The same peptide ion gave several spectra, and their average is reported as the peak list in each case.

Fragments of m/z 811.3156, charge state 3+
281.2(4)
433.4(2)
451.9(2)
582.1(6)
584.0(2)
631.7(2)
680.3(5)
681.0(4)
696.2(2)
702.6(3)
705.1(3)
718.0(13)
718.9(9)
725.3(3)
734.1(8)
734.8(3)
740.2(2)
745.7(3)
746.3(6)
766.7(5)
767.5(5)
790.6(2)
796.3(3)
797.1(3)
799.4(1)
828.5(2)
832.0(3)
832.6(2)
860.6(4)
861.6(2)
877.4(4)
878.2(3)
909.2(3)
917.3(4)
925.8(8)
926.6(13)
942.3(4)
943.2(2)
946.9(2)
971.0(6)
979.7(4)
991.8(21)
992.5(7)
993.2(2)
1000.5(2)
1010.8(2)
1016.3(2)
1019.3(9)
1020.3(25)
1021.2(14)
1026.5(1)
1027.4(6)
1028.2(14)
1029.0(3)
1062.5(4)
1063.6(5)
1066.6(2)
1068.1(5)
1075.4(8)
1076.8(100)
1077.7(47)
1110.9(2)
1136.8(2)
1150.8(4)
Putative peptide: K(me2)VEEVK(ac)DES(ph)S(ph)DDAGMMGLFD [low, 40%] or (ac)-K(me2)VEEVKDES(ph)S(ph)DDAGMMGLFD [very low, 35%] or (ac)-KVEEVK(me2)DES(ph)S(ph)DDAGMMGLFD [very low, 25%]
Localization is not certain.
Organism: Arabidopsis thaliana
Matched peaks under the best match: 281.2 y2, 718.0 b18³⁺, 796.3 b12²⁺, 832.0 b13²⁺, 925.8 b15²⁺, 942.3 b16-H3PO4²⁺, 971.0 b17-H3PO4²⁺, 991.8 b16²⁺, 1020.3 b17²⁺, 1076.8 b18²⁺

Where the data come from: The sample was sourced from Arabidopsis thaliana. The technique used to fragment the peptides was CID. Low-resolution MS/MS; allow 0.5 m/z on fragment masses.